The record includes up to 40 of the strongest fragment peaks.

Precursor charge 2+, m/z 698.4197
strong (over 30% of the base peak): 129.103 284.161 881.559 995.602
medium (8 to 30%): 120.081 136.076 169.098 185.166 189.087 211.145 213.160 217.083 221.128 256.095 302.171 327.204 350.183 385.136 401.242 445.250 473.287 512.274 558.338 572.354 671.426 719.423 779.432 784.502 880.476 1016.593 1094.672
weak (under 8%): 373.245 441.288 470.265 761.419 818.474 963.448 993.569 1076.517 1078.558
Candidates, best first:
1. STLVNPIIINVGR, almost certain
Elemental formula: C62H110N18O18; Monoisotopic mass: 1394.8245 Da; Error: +0.2 ppm; Matched intensity: 58%; Backbone bonds with an ion: 8 of 12; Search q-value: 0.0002; From protein: RNA helicase (PF3D7_0527900, A0A5K1K8X8); Location: 424-436; Taxon: Plasmodium falciparum
Identified fragments: 185.166 is int. LV-CO, 189.087 is b2, 211.145 is int. PI, 213.160 is int. LV, 284.161 is b3-H2O, 302.171 is b3, 327.204 is int. LVN, 373.245 is a4, 401.242 is b4, 441.288 is y8²⁺, 445.250 is y4, 558.338 is y5, 671.426 is y6, 784.502 is y7, 881.559 is y8, 995.602 is y9, 1094.672 is y10

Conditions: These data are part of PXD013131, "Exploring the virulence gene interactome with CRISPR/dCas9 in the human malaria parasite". Organism of origin: Plasmodium falciparum 3D7. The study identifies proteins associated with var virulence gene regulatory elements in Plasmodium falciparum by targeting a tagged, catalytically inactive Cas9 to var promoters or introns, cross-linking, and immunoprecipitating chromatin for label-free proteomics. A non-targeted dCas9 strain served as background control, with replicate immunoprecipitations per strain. The protein sample was treated with trypsin for digestion. The fragmentation method was HCD, and the measurements were made on Q Exactive HF-X.